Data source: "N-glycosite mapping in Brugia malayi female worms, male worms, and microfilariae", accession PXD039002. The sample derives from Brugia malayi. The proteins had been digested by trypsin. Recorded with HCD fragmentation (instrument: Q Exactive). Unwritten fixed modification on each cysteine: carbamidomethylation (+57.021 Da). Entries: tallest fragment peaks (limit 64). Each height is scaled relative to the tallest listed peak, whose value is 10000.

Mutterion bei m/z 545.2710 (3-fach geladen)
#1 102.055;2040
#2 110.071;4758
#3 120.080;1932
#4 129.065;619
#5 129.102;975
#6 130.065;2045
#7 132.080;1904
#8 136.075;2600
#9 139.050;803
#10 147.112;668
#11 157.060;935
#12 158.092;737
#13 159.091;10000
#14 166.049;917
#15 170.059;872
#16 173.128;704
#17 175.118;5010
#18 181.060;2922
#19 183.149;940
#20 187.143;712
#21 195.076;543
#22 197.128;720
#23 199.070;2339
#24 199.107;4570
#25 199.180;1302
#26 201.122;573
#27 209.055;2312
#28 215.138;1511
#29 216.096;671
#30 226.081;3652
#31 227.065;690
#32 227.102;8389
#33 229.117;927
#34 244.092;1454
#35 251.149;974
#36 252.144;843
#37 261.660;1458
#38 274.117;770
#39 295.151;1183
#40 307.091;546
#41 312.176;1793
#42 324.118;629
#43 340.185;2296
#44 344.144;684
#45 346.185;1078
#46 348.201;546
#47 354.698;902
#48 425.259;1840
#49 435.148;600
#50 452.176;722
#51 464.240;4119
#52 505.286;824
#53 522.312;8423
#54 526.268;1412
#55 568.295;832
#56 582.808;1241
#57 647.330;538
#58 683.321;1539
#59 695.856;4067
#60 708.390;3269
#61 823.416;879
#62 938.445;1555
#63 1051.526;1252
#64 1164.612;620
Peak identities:
175.118 → y1
312.176 → y2
425.259 → y3
522.312 → y4
261.660 → y4++
708.390 → y5
354.698 → y5++
823.416 → y6
938.445 → y7
1051.526 → y8
526.268 → y8++
1164.612 → y9
582.808 → y9++
647.330 → y10++
695.856 → y11++
464.240 → y11+++
244.092 → b2
158.092 → y1-NH3
295.151 → y2-NH3
505.286 → y4-NH3
346.185 → y5-NH3++
226.081 → b2-H2O
227.065 → b2-NH3
324.118 → b3-NH3
452.176 → b4-H2O
102.055 → a1
216.096 → a2
199.107 → internal-PE-CO
201.122 → internal-LD-CO
227.102 → internal-PE
229.117 → internal-LD
251.149 → internal-LH
340.185 → internal-PEI
344.144 → internal-LDD
348.201 → internal-PLH
568.295 → internal-PEILD
683.321 → internal-PEILDD
110.071 → immonium H
159.091 → immonium W
Leading candidate: ENPEILDDWPLHR
Confidence: almost certain
Theoretical neutral mass: 1632.7896 Da
Error: +0.9 ppm
Share of listed intensity explained: 74%
Bond coverage: 11 of 12
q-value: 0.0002
Observed mass: 1632.791 Da